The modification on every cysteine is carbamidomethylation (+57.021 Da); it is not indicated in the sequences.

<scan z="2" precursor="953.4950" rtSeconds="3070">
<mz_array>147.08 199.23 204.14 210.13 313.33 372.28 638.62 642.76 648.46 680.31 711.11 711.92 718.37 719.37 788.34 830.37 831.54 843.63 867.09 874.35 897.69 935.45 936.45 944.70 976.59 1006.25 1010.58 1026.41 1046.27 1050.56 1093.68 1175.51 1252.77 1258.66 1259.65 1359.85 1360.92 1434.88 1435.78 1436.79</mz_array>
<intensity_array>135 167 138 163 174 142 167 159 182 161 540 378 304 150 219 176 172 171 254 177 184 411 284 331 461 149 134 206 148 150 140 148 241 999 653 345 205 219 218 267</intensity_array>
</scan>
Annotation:
ion	m/z
y6	638.62
y9 +PIQ	976.59
y12 +PGQ	1258.66
y13 +T	1359.85
b3 +LAQ	313.33
b6 +AYT	648.46
b10-NH3	1010.58
precursor-H2O²⁺	944.70
y12 M+1	1259.65
y13 M+1	1360.92
Interpretation: LAQAYTPGQPIQGYGVSR (prob. 0.80)
Observed mass: 1904.975 Da

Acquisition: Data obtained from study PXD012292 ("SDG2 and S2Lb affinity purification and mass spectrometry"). Origin (species): Arabidopsis thaliana. Sample details: material: seedlings; time: 10 days old. Proteolysis: trypsin. Recorded on Orbitrap Fusion. Fragment m/z values are accurate only to about 0.5.